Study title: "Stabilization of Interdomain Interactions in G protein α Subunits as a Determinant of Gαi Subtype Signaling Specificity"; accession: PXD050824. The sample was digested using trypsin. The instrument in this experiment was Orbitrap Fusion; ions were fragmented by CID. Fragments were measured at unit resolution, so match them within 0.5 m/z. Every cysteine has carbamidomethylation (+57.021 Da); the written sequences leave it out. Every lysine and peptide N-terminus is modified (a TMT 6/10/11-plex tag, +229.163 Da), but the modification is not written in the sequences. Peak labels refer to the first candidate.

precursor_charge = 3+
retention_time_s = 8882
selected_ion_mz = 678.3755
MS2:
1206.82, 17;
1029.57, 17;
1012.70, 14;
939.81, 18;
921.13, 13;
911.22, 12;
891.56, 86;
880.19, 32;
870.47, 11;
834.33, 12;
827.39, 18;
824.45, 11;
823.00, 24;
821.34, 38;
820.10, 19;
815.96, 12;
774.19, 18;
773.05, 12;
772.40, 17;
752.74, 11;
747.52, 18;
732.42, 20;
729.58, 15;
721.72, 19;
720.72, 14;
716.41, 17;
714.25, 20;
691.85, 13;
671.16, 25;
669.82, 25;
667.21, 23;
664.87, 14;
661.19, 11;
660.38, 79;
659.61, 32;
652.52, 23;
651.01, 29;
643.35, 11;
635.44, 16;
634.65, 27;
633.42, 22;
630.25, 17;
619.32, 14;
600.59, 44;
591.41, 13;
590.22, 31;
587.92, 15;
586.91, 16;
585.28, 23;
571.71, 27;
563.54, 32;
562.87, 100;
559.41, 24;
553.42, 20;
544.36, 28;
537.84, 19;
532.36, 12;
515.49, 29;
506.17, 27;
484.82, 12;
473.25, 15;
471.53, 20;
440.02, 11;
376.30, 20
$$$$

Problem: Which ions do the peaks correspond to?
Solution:
633.42 y5
747.52 y6 +N
834.33 y7 +S
891.56 y8 +G
660.38 y12(2+)
714.25 b4
827.39 b5 +I
1029.57 b7 +DS
600.59 b9(2+) +LG
823.00 b13(2+)
562.87 b8-18(2+)

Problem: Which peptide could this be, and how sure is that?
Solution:
1. LEELIDSLGSNPFLTR (confidence 99%)

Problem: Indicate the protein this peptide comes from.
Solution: HAUS augmin-like complex subunit 6 (HAUS6, Q7Z4H7), residues 563 to 578.

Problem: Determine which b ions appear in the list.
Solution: b4, b5, b7, b9 and b13.

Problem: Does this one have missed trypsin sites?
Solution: There are none.

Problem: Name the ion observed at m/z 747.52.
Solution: Ion y6 is the peak at m/z 747.52: the last 6 residues (NPFLTR), charge 1+.